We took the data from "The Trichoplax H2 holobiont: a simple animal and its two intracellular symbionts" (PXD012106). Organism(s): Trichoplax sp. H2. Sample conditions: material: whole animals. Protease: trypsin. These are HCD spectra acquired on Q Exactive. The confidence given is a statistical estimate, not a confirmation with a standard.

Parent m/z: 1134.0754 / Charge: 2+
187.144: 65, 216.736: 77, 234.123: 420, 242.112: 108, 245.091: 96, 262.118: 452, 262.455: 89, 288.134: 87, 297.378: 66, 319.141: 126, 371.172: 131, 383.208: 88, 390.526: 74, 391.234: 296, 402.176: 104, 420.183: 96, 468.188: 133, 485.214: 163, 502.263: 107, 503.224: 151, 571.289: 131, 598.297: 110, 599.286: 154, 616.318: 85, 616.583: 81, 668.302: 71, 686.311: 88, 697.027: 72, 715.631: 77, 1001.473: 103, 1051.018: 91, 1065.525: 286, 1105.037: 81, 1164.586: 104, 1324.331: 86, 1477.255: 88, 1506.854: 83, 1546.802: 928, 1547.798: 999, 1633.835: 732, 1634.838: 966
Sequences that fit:
1. NFGTTISPWVVTMEALEPFK, 90%
Modifications: none
Formula: C106H159N23O30S
Calculated mass: 2266.1344 Da
Error: +0.8 ppm
Share of listed intensity explained: 74%
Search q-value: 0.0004
Residues whose order the peaks leave open: N1-F2, T5-I6, P8-V10, T12-E17, P18-K20
Explained peaks: 391.234: y3, 1065.525: y9, 1164.586: y10, 1546.802: y13, 1633.835: y14, 262.118: b2, 319.141: b3, 420.183: b4, 502.263: y4-H2O, 245.091: b2-NH3, 402.176: b4-H2O, 503.224: b5-H2O, 616.318: b6-H2O, 234.123: a2, 371.172: int SPW, 383.208: int PWV, 1547.798: y13 isotope, 1634.838: y14 isotope